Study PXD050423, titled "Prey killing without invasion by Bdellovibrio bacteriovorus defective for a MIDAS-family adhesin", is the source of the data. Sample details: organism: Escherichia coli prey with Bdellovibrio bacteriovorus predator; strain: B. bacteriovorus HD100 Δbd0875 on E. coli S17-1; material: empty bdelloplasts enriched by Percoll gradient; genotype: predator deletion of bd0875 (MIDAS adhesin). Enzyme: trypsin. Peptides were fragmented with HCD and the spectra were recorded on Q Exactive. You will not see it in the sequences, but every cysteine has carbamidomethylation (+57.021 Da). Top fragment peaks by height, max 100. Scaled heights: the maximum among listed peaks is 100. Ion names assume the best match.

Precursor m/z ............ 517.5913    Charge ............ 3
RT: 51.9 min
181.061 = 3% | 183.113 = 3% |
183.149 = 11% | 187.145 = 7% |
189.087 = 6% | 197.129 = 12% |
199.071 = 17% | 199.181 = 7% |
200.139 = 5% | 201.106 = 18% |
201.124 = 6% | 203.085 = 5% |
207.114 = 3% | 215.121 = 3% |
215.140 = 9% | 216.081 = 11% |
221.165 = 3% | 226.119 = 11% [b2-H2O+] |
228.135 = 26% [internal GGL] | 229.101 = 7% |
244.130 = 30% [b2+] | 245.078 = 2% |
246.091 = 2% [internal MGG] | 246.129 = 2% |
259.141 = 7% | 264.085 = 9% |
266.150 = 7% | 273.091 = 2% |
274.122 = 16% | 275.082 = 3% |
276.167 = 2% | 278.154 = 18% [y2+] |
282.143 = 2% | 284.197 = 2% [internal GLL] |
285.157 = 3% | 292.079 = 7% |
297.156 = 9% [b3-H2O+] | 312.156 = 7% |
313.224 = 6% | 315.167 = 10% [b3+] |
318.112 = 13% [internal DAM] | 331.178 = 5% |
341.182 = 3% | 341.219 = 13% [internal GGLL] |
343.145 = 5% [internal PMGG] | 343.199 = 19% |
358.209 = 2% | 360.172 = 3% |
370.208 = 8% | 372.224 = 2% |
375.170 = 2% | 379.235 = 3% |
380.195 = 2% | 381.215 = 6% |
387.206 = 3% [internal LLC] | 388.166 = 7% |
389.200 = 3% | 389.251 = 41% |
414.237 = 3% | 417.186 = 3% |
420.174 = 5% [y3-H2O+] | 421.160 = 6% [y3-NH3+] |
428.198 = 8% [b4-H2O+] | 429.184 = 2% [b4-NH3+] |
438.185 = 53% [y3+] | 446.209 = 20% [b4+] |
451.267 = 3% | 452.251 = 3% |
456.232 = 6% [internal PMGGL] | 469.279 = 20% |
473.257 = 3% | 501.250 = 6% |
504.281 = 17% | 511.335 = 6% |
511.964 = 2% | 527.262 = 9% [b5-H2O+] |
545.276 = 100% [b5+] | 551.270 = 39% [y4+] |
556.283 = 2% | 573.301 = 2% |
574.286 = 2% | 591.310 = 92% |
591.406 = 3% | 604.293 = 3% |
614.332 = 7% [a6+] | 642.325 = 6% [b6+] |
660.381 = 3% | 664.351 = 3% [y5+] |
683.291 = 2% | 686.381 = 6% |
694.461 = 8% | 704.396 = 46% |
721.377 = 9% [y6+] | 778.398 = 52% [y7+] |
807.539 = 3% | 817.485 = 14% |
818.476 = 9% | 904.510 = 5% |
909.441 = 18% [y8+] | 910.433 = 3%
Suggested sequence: KDAMVPMGGLLCMK (0.98)
Mass error: +2.1 ppm
Share of listed intensity explained: 45%
Bond coverage: 11 of 13
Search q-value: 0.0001
Measured neutral mass: 1549.752 Da